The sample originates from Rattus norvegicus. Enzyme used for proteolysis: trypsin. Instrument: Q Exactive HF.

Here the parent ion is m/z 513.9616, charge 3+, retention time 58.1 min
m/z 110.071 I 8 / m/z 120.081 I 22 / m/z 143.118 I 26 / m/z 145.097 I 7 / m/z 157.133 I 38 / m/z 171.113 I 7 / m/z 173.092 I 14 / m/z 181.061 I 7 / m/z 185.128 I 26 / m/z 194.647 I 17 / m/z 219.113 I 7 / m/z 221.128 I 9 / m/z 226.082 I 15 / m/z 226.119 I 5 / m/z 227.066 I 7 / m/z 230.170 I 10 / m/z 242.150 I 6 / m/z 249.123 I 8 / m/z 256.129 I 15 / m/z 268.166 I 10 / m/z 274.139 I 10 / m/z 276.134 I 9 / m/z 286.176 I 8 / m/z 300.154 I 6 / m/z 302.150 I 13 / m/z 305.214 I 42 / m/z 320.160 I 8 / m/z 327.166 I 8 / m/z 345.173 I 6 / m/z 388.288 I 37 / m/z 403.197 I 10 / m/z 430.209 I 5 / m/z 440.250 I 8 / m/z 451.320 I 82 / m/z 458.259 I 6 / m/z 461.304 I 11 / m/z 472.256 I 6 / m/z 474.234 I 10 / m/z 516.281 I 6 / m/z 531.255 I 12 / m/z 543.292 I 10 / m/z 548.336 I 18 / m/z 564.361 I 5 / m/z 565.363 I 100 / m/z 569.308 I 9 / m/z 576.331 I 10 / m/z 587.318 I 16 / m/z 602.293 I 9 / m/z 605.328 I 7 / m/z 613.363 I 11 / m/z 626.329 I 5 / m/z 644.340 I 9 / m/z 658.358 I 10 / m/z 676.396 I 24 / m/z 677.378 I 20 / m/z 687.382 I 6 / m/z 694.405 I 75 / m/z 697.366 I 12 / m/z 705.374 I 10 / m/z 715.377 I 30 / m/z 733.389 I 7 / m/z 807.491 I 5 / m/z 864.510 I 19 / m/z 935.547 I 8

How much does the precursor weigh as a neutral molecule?
1538.863 Da, from (m/z − 1.00728) × 3.

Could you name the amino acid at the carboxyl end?
K (lysine).

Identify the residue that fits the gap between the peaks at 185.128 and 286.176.
The gap comes to 101.048. The residue that fits is threonine (T), residue mass 101.048.

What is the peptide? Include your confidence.
LATATFAGIENK[+304.2071] [0.99]

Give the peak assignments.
[(120.081, "imm(F)"), (143.118, "GI-CO internal"), (145.097, "AT-CO internal"), (157.133, "a2+"), (171.113, "GI internal"), (173.092, "AT internal"), (185.128, "b2+"), (219.113, "FA internal"), (221.128, "TF-CO internal"), (242.150, "AGI internal"), (249.123, "TF internal"), (256.129, "TAT-H2O internal"), (268.166, "b3-H2O+"), (274.139, "TAT internal"), (276.134, "FAG internal"), (286.176, "b3+"), (300.154, "GIE internal"), (302.150, "ATF-H2O internal"), (305.214, "whole tag"), (320.160, "ATF internal"), (440.250, "b5-H2O+"), (451.320, "y1+"), (458.259, "b5+"), (548.336, "y2-NH3+"), (565.363, "y2+"), (587.318, "b6-H2O+"), (605.328, "b6+"), (658.358, "b7-H2O+"), (676.396, "y3-H2O+"), (677.378, "y3-NH3+"), (694.405, "y3+"), (715.377, "b8-H2O+"), (733.389, "b8+"), (807.491, "y4+"), (864.510, "y5+"), (935.547, "y6+")]